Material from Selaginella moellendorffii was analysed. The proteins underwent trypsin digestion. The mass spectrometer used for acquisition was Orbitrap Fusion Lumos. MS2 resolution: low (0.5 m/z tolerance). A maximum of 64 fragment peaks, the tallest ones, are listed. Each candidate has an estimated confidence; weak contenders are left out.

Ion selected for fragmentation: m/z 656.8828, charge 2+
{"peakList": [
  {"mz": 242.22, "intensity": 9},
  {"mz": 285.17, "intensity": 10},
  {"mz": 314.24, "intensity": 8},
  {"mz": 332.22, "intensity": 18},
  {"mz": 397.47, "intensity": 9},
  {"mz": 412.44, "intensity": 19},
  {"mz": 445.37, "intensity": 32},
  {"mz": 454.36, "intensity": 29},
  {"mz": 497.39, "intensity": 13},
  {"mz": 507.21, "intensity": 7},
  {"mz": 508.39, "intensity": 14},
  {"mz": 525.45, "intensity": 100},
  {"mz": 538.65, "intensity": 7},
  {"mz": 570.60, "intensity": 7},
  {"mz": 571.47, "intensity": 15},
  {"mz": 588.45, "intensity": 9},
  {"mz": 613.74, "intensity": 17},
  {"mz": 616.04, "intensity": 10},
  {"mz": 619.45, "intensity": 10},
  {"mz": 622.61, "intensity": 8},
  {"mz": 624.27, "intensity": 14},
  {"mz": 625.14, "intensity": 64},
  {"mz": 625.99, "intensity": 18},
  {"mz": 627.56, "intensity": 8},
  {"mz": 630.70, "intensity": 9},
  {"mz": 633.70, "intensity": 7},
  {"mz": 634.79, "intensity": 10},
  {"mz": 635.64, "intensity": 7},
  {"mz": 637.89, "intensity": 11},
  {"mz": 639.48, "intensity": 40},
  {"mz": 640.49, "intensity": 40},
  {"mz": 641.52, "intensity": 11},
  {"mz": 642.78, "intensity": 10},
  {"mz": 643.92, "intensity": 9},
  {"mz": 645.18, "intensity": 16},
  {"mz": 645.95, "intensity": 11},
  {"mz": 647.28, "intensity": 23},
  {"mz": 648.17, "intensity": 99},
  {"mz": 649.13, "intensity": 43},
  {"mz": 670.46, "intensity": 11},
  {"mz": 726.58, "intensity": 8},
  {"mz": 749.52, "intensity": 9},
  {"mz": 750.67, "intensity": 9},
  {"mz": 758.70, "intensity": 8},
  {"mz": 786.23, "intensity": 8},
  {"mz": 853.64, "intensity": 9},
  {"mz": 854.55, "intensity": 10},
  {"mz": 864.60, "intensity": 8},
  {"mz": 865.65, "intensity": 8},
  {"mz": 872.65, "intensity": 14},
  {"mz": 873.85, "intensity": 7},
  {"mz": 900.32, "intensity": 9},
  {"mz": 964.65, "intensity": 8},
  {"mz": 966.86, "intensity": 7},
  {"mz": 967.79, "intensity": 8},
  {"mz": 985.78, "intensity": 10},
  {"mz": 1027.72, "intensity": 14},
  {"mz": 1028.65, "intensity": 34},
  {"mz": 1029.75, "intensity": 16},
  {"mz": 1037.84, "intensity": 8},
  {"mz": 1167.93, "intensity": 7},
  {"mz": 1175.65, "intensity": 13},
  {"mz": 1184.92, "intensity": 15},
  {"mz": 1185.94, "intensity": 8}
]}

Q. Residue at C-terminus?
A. K (lysine).

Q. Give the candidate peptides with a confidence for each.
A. {"KGAALNAVQIAEK": "99%"}

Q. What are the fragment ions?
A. parent-H2O++ = 648.17, y(12) = 1184.92, y(5)-NH3 = 571.47, y(8) = 872.65, y(6)-NH3 = 670.46, y(8)-H2O = 854.55, y(9) = 985.78, y(5) = 588.45, b(9) = 853.64, b(11) = 1037.84, y(7) = 758.70, y(12) M+1 = 1185.94, y(9)-H2O = 967.79, y(12)-NH3 = 1167.93, y(5)-H2O = 570.60, b(10) = 966.86

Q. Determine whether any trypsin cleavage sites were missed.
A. Uncut after K1; total 1.

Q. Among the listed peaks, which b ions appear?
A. b9, b10 and b11.